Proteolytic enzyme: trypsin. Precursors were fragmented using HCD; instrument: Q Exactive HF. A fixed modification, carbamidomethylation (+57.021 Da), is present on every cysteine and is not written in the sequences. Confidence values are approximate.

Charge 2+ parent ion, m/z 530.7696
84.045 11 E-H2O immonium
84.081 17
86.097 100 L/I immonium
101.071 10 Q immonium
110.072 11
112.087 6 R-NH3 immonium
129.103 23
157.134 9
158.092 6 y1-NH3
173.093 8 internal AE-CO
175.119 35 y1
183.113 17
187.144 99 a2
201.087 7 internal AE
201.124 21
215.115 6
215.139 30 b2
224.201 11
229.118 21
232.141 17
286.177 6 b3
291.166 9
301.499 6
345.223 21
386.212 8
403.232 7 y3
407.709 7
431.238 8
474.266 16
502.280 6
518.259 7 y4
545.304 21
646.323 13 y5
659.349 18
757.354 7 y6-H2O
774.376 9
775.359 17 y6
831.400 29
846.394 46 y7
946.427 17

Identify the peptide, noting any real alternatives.
TLAEQDVER
Estimated probability: 0.99
Competing matches: nothing close
Further peaks fit a co-eluting peptide: LDGNNAELGR, charge 2, m/z 529.77; its peaks: 229.12 = b2; 232.14 = y2; 345.22 = y3; 474.27 = y4; 545.30 = y5; 659.35 = y6